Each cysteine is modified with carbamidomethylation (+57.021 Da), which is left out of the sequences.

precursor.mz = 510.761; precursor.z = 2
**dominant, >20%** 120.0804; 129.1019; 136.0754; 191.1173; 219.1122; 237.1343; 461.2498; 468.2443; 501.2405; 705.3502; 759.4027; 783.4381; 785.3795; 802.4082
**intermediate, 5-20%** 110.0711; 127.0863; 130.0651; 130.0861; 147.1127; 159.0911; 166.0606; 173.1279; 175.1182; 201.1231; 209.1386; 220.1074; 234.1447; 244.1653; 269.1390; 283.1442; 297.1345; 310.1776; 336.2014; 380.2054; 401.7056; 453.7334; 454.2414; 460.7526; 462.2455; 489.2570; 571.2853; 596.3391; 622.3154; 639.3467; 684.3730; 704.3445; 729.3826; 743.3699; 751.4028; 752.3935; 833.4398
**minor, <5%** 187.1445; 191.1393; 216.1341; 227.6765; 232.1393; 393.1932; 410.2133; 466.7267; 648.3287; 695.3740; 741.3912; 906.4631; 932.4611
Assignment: AFYK[Carbamyl]SFSK [85%]
Formula: C49H69N11O13; Monoisotopic mass: 1019.5076 Da; From protein: Endoplasmin (HSP90B1, P14625); Species: Homo sapiens; Residues whose order the peaks leave open: A1-F2, S5-F6
Peak assignments:
ion	m/z
y1+	147.1127
y2+	234.1447
y4+	468.2443
y5+	639.3467
y6+	802.4082
y6++	401.7056
b2+	219.1122
y1-H2O+	129.1019
y1-NH3+	130.0861
y2-H2O+	216.1341
y5-NH3+	622.3154
y6-NH3+	785.3795
y6-NH3++	393.1932
y7-NH3++	466.7267
a2+	191.1173
Imm-F	120.0804
Imm-Y	136.0754

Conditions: Organism(s): Homo sapiens. Sample details: material: colon biopsy tissue; clinical group: severe ulcerative colitis; treatment: none (no infliximab history). The protein sample was treated with trypsin for digestion. Acquired on Orbitrap Exploris 480 with HCD.